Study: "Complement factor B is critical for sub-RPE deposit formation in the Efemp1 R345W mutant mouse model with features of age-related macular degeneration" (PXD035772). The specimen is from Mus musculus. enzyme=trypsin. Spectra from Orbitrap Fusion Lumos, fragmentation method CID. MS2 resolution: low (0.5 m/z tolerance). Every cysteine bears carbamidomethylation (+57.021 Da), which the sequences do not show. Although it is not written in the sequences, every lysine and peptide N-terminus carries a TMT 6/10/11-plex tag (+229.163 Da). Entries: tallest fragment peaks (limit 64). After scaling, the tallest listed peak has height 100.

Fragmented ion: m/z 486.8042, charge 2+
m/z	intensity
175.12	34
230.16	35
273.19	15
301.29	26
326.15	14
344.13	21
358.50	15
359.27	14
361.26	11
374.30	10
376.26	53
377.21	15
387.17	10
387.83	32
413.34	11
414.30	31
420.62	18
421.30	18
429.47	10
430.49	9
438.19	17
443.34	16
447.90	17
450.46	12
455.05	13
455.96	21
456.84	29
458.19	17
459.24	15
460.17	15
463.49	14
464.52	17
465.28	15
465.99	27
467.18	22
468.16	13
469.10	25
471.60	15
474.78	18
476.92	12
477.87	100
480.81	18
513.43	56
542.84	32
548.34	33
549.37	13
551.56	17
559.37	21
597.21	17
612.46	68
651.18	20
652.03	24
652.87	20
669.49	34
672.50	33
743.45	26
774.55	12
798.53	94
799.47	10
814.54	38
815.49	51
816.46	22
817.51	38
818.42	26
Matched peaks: 477.87 = precursor-H2O(2+), 798.53 = b6, 612.46 = b4, 513.43 = b3, 175.12 = y1, 669.49 = b5, 672.50 = y6, 414.30 = b2, 301.29 = b1, 559.37 = y5, 273.19 = a1, 361.26 = y3, 799.47 = b6 isotope
Proposed sequence: AIVVGER
Match confidence: 0.98
PTMs: only the fixed ones
Monoisotopic mass: 971.5967 Da
Precursor mass error: -2.9 ppm
Explained intensity: 34%
Backbone bonds with an ion: 6 of 6